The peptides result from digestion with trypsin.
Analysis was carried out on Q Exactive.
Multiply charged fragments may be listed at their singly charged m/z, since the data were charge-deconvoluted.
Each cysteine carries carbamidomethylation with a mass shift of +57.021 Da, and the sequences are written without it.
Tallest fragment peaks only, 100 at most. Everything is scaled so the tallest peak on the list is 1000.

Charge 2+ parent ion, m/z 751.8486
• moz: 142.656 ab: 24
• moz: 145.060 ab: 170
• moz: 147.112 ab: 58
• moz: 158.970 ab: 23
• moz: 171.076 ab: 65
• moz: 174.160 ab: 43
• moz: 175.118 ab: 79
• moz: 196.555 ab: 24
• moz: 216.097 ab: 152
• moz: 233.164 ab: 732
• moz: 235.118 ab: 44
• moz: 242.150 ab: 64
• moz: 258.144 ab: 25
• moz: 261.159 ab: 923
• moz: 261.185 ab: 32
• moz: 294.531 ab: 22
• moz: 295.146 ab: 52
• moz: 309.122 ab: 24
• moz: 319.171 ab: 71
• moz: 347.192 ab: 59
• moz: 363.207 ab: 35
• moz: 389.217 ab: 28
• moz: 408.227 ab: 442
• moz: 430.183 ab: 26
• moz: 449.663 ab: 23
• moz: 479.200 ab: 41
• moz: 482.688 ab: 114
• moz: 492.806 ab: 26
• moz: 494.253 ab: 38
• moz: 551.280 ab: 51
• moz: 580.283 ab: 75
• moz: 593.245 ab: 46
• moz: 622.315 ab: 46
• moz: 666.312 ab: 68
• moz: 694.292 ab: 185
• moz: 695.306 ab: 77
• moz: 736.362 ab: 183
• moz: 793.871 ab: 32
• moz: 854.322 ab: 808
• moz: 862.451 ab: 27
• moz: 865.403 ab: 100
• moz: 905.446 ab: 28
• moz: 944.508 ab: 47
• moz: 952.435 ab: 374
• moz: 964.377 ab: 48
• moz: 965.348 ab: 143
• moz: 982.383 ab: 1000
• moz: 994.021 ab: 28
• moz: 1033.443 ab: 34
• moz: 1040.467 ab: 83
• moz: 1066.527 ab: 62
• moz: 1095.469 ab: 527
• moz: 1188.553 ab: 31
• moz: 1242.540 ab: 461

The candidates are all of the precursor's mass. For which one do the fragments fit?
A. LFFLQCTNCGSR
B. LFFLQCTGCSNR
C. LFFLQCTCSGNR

LFFLQCTNCGSR, option A. b and y ions that find a matching peak: 12 for A, 10 for B and 10 for C.

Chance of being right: 99%
Fragment matches: y1 at 175.118, y3 at 319.171, y4 at 479.200, y5 at 593.245, y6 at 694.292, y7 at 854.322, y8 at 982.383, y9 at 1095.469, y10 at 1242.540, y11^2 at 695.306, b2 at 261.159, b3 at 408.227, y8-H2O at 964.377, y8-NH3 at 965.348, y8-H2O^2 at 482.688, a2 at 233.164, int. GS at 145.060, int. TN at 216.097, int. LQ at 242.150, int. FF at 295.146, int. FLQ at 389.217